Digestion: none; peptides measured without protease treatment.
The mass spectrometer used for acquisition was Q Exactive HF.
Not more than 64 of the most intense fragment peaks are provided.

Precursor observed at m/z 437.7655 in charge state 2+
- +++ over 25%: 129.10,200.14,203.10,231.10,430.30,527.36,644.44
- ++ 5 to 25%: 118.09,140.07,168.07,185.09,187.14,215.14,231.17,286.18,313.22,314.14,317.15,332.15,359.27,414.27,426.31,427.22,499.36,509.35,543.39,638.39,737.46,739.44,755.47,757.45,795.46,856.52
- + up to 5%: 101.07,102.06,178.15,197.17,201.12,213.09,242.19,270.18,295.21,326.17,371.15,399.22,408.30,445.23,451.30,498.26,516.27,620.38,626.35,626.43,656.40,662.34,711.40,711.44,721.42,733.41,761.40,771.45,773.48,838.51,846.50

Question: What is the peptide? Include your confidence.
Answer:
1. TETIAKLV	99%

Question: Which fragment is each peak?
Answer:
102.06: immonium E
118.09: y1
187.14: int. TI-CO
200.14: int. AK
203.10: a2
213.09: b2-H2O
215.14: int. TI
231.10: b2
231.17: y2
242.19: int. KL
286.18: int. TIA
313.22: int. IAK
314.14: b3-H2O
332.15: b3
359.27: y3
414.27: int. TIAK
426.31: int. IAKL
427.22: b4-H2O
430.30: y4
445.23: b4
498.26: b5-H2O
516.27: b5
543.39: y5
626.35: b6-H2O
626.43: y6-H2O
644.44: y6
739.44: b7-H2O
755.47: y7-H2O
757.45: b7
773.48: y7